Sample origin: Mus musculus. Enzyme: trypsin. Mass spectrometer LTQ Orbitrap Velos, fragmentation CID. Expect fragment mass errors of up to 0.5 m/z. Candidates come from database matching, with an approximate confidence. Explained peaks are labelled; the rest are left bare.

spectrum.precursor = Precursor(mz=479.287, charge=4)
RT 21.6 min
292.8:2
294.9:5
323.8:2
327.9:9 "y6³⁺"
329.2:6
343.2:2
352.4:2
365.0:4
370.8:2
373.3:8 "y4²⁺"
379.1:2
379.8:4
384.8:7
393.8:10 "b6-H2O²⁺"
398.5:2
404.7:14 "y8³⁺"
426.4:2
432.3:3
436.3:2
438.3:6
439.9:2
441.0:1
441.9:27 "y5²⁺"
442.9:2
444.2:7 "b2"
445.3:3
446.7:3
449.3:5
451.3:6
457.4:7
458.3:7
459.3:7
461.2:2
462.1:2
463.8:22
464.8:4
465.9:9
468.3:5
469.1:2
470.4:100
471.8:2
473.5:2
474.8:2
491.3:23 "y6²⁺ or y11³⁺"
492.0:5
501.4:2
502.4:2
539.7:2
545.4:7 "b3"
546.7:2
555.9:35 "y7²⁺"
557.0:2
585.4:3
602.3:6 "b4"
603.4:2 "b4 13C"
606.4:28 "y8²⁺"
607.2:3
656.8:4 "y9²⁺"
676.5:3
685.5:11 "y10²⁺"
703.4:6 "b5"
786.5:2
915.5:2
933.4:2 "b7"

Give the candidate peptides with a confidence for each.
[TMT6plex]-TLTGTTEVHVNK[TMT6plex]R, probability 99%

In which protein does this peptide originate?
Collagen alpha-3(VI) chain (Col6a3, E9PWQ3), residues 625 to 637.